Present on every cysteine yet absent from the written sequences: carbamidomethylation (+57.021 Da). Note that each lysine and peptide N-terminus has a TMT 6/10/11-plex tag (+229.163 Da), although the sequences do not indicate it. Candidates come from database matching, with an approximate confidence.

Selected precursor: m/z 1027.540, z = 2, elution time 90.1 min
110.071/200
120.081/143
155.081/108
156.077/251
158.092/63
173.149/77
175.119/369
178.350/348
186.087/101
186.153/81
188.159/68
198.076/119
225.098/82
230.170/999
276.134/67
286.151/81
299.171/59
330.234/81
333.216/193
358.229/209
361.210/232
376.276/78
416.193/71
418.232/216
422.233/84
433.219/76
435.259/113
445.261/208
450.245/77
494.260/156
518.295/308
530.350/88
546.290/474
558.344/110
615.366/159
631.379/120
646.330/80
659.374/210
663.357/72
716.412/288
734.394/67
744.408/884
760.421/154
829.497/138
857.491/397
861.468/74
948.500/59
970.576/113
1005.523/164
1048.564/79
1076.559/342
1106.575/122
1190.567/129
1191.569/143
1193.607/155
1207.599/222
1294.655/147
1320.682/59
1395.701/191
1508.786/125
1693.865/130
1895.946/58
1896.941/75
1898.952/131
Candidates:
  MGQLTTSGAMLANVFQR	near certain, 99%
Modified residues: only the fixed ones
Formula: C85[13C]4H149N24[15N]O26S2
Bond coverage: 14 of 16
Measured neutral mass: 2053.065 Da
Stretches of unproven order: N13-V14, F15-Q16
Fragment ions: 175.119 y_1, 450.245 y_3, 663.357 y_5, 734.394 y_6, 1106.575 y_10, 1193.607 y_11, 1294.655 y_12, 1395.701 y_13, 1508.786 y_14, 1693.865 y_16, 361.210 b_1, 418.232 b_2, 546.290 b_3, 659.374 b_4, 760.421 b_5, 861.468 b_6, 948.500 b_7, 1005.523 b_8, 1076.559 b_9, 1207.599 b_10, 1320.682 b_11, 158.092 y_1-NH3, 286.151 y_2-NH3, 433.219 y_3-NH3, 646.330 y_5-NH3, 1190.567 b_10-NH3, 333.216 a_1, 518.295 a_3, 631.379 a_4, 1048.564 a_9, 186.087 int. GQ, 276.134 int. FQ, 299.171 int. GQL, 120.081 imm(F), 230.170 cleaved tag, 1191.569 b_10-NH3 isotope

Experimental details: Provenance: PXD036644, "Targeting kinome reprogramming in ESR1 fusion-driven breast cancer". The study covers Homo sapiens and Mus musculus. Sample conditions: material: patient-derived xenograft tumor; clinical group: ER-positive breast cancer; fraction: 04. enzyme=trypsin. Acquisition: HCD on LTQ Orbitrap.